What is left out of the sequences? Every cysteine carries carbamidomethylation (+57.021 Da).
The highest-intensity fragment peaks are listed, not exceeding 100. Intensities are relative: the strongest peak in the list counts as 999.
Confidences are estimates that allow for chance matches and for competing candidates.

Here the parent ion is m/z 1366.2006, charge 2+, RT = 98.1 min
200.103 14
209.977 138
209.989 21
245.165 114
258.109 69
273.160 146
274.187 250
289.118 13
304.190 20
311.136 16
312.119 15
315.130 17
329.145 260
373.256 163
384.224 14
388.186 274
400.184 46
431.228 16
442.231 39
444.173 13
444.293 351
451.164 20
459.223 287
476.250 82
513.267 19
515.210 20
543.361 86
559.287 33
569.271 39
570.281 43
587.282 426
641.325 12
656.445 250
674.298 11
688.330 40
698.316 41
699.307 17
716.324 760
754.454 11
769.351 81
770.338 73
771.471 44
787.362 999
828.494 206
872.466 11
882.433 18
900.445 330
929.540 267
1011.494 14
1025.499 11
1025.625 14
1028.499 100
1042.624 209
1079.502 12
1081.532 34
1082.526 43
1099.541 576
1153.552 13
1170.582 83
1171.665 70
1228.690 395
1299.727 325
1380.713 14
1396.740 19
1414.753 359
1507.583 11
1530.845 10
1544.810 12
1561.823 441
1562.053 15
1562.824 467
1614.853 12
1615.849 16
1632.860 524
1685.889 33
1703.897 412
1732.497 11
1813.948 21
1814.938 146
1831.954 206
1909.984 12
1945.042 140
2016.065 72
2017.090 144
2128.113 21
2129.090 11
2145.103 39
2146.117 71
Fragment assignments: {"y2": 274.187, "y3": 373.256, "y4": 444.293, "y5": 543.361, "y6": 656.445, "y7": 771.471, "y8": 828.494, "y9": 929.540, "y10": 1042.624, "y11": 1171.665, "y12": 1228.690, "y13": 1299.727, "y14": 1414.753, "y15": 1561.823, "y16": 1632.860, "y17": 1703.897, "y18": 1831.954, "y19": 1945.042, "y20": 2016.065, "y21": 2145.103, "b2": 273.160, "b3": 388.186, "b4": 459.223, "b5": 587.282, "b6": 716.324, "b7": 787.362, "b8": 900.445, "b9": 1028.499, "b10": 1099.541, "b11": 1170.582, "y14-H2O": 1396.740, "y16-H2O": 1614.853, "y17-H2O": 1685.889, "y18-H2O": 1813.948, "y18-NH3": 1814.938, "b5-H2O": 569.271, "b6-H2O": 698.316, "b7-H2O": 769.351, "b7-NH3": 770.338, "b8-H2O": 882.433, "b10-H2O": 1081.532, "b11-NH3": 1153.552, "a2": 245.165, "a4": 431.228, "a5": 559.287, "a6": 688.330, "int. AQ": 200.103, "int. QE": 258.109, "int. AQE-H2O": 311.136, "int. DAQ": 315.130, "int. AQE": 329.145, "int. ALQA": 384.224, "int. AQEA": 400.184, "int. QEAL": 442.231, "int. DAQE": 444.173, "y15 isotope": 1562.824, "y16-H2O isotope": 1615.849, "y21 isotope": 2146.117}
Peptide call: (+26.02)-VFDAQEALQAAFDAGELTGDLVAVVR
Chance of being right: 80%
Other possibilities: other, probability 20%
Observed mass: 2730.387 Da

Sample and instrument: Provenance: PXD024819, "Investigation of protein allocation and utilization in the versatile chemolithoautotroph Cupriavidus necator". Sample: Cupriavidus necator H16. Recorded for this sample: strain: H16 (DSM 428); genome: GCA_000009285.2; material: whole cells; setting: chemostat steady state; medium: minimal medium, ammonium limitation (fructose carbon source); dilution rate: 0.25 per hour. Proteolysis was carried out with trypsin. MS instrument: Q Exactive HF | fragmentation: HCD.